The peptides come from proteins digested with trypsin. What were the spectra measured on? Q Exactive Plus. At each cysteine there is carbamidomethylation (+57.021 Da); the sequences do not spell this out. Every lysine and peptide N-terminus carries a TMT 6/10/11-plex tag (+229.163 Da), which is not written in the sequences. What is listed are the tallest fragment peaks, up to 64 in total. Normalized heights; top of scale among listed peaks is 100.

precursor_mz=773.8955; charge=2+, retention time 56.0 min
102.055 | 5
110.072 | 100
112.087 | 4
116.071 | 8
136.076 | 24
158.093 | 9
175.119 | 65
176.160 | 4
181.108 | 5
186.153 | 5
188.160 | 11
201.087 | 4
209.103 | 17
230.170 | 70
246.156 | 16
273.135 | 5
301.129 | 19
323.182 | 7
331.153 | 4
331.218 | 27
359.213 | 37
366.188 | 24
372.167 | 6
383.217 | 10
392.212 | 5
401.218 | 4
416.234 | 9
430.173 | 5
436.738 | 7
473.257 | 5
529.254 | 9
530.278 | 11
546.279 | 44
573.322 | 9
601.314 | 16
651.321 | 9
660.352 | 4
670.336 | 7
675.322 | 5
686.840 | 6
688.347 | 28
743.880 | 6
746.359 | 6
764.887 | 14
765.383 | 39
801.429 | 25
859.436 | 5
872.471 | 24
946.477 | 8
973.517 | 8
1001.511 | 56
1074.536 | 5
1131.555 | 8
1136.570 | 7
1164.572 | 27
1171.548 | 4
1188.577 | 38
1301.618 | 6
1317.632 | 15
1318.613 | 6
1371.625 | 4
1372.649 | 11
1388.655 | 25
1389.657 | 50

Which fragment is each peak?
y1 175.119 | y2 246.156 | y3 383.217 | y4 546.279 | y5 675.322 | y6 746.359 | y7 859.436 | y8 946.477 | y10 1074.536 | y11 1131.555 | y12 1188.577 | b1 359.213 | b2 416.234 | b3 473.257 | b4 530.278 | b5 601.314 | b6 688.347 | b7 801.429 | b8 872.471 | b9 1001.511 | b10 1164.572 | b11(2+) 651.321 | b12(2+) 686.840 | y1-17 158.093 | y3-17 366.188 | y4-17 529.254 | y12-17 1171.548 | b6-18 670.336 | a1 331.218 | a5 573.322 | a6 660.352 | a9 973.517 | prec-18(2+) 764.887 | prec-17(2+) 765.383 | internal HA-28 181.108 | internal AE 201.087 | internal HA 209.103 | internal YH-28 273.135 | internal YH 301.129 | internal YHA 372.167 | internal EYH 430.173 | immonium E 102.055 | immonium H 110.072 | immonium R-17 112.087 | immonium Y 136.076 | tag ion 230.170

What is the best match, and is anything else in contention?
* EGGGASLAEYHAR (confident)

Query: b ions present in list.
b1, b2, b3, b4, b5, b6, b7, b8, b9, b10, b11 and b12.

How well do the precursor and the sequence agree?
The m/z calculates to 773.8942, so the error is +1.7 ppm.